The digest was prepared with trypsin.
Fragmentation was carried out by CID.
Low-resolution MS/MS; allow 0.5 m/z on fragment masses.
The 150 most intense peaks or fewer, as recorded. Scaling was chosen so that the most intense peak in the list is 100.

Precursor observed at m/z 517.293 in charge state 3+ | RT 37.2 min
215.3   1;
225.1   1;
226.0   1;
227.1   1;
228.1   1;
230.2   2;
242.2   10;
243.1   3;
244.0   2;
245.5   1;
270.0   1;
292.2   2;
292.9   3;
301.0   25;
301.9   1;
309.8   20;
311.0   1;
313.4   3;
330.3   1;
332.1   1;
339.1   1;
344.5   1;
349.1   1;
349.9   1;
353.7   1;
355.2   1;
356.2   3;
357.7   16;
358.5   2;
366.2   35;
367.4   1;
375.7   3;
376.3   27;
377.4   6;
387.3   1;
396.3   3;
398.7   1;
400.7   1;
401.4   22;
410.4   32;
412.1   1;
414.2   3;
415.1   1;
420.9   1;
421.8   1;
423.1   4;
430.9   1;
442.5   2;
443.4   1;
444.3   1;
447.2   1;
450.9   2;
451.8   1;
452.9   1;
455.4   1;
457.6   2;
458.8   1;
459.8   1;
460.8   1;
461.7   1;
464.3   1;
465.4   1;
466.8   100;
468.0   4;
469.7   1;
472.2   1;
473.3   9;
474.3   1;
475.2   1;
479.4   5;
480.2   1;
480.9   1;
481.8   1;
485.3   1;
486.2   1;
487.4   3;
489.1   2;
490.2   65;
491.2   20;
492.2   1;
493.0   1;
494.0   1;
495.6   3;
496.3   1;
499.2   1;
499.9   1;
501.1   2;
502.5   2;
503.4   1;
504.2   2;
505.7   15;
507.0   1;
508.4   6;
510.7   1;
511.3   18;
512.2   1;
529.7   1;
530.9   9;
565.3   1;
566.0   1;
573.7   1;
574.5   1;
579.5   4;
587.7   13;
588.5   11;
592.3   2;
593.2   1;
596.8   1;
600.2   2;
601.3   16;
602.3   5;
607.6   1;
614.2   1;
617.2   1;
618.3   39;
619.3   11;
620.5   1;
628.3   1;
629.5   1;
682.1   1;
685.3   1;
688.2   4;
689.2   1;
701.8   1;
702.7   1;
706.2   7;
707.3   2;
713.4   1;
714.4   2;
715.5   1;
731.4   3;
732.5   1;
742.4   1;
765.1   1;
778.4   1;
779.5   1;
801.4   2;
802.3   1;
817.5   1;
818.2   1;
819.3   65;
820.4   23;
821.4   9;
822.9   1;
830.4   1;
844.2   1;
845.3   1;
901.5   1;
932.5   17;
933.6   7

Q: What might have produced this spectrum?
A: [TMT6plex]-EMESILQNK[TMT6plex]
Estimated confidence: very high
Alternative assignments: -

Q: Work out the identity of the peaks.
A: 309.8 = y3++; 366.2 = y4++; 376.3 = y1+; 377.4 = y1+ isotope; 401.4 = b5-H2O++; 410.4 = b5++; 473.3 = y2-NH3+; 474.3 = y2-NH3+ isotope; 490.2 = y2+ or b2+; 511.3 = prec-H2O+++; 530.9 = y7++ or b7++; 601.3 = b3-H2O+ or y3-NH3+; 618.3 = y3+; 706.2 = b4+; 707.3 = b4+ isotope; 731.4 = y4+; 732.5 = y4+ isotope; 819.3 = b5+; 820.4 = b5+ isotope; 932.5 = b6+; 933.6 = b6+ isotope

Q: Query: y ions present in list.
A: y1, y3 and y4.